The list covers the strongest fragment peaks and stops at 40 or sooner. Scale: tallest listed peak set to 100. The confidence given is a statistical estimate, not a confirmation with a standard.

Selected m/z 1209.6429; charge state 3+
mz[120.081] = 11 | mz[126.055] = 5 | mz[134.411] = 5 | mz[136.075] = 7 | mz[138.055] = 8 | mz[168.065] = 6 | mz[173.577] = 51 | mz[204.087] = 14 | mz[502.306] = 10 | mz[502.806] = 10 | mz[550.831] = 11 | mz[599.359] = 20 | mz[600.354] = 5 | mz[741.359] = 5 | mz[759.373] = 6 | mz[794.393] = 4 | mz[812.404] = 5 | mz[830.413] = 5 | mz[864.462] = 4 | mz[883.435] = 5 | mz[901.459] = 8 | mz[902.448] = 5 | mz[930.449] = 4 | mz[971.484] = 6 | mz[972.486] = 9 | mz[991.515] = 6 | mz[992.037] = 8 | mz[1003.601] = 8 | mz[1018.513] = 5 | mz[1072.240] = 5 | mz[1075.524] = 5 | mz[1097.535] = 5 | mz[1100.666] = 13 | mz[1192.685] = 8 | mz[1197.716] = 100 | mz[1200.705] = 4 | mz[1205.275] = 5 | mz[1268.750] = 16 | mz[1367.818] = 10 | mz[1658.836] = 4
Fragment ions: [(502.306, "y9(2+)"), (502.806, "y9(2+)+i"), (550.831, "y10(2+)"), (599.359, "y11(2+)"), (741.359, "b10-H2O"), (759.373, "b10"), (812.404, "b11-H2O"), (830.413, "b11"), (883.435, "b12-H2O"), (901.459, "b12"), (972.486, "b13"), (992.037, "y19-NH3(2+)"), (1003.601, "y9"), (1100.666, "y10"), (1197.716, "y11"), (1268.750, "y12"), (1367.818, "y13")]
Top hit: GSSGASVAAAAAAAVAVVESMVTATEVAPPPPPVEVPIR
Match probability: 0.60
Could also be: something else - 0.40

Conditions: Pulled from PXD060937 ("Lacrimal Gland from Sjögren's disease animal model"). The sample was obtained from Mus musculus. Cleavage enzyme: trypsin. MS/MS on Orbitrap Fusion ETD, fragmentation by HCD.